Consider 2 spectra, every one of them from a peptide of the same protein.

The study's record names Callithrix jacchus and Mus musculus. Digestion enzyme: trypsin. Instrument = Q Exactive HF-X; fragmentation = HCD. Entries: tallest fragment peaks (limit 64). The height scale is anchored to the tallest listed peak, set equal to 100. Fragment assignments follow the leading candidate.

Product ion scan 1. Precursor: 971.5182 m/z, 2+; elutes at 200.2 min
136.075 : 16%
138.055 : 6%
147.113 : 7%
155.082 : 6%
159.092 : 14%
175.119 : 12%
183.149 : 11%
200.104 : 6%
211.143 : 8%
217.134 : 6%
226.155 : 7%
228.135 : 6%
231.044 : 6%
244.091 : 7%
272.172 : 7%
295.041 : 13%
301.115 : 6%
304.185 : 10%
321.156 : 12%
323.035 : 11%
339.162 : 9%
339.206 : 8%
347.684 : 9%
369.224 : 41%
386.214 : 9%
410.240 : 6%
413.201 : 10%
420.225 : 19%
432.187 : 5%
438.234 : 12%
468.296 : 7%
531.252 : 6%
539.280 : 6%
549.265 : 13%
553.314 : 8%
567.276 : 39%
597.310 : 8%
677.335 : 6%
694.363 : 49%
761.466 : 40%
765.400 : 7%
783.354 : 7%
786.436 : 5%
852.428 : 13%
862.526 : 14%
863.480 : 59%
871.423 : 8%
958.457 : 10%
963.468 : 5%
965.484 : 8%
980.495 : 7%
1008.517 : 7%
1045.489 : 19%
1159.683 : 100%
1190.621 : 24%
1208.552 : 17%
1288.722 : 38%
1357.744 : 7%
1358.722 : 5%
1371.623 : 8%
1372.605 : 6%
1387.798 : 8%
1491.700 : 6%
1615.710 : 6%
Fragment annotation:
175.119 → y_1 +R
272.172 → y_2 +P
369.224 → y_3 +P
468.296 → y_4 +V
761.466 → y_7 +PPV
862.526 → y_8 +T
1159.683 → y_11 +PSL
1288.722 → y_12 +E
1387.798 → y_13 +V
786.436 → y_15^2 +PS
863.480 → y_17^2 +PG
783.354 → b_8
413.201 → int(PSVE)
438.234 → int(PGPSV)
567.276 → int(PGPSVE)
Peptide candidates:
1) SEPGPSVEPSLTPPVVPPR (99%)

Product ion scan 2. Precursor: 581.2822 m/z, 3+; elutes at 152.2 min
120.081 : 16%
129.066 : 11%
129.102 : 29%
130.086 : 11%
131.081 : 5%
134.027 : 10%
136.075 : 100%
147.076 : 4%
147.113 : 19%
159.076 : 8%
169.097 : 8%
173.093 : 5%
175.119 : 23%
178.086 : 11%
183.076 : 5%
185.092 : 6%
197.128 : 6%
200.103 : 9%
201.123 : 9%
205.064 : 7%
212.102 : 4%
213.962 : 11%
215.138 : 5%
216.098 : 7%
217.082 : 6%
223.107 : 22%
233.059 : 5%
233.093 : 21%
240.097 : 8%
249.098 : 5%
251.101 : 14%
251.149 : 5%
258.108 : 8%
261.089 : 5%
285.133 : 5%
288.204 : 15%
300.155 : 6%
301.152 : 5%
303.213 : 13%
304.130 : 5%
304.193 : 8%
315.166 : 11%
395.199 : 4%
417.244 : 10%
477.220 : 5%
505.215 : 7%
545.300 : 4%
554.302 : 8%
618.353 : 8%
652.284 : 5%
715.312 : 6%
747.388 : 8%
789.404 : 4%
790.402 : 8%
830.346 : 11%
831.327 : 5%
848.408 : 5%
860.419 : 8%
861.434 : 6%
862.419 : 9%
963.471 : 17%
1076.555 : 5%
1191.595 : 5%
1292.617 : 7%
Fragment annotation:
147.113 → y_1 +K
303.213 → y_2 +R
618.353 → y_5 +SLD
747.388 → y_6 +E
862.419 → y_7 +D
963.471 → y_8 +T
1076.555 → y_9 +I
1191.595 → y_10 +D
1292.617 → y_11 +T
251.101 → b_2 +YS
129.102 → y_1-18
130.086 → y_1-17
233.093 → b_2-18
304.130 → b_3-18
223.107 → a_2
131.081 → int(SA-28)
159.076 → int(SA)
197.128 → int(IT-18)
200.103 → int(AQ)
201.123 → int(SL)
215.138 → int(IT)
217.082 → int(TD)
301.152 → int(AQT)
136.075 → Y immonium
Peptide candidates:
1) YSAQTDITDESLDRK (99%)
Looks chimeric with: EQQHFLQDC(+58.01)HELR, 3+, precursor 580.93. Ions: y_1 175.119, b_2 258.108, y_2 288.204, y_3 417.244, y_4 554.302, y_5 715.312, y_6 830.346

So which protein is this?
Microtubule associated protein 1A (MAP1A, F7HYN0, Callithrix jacchus).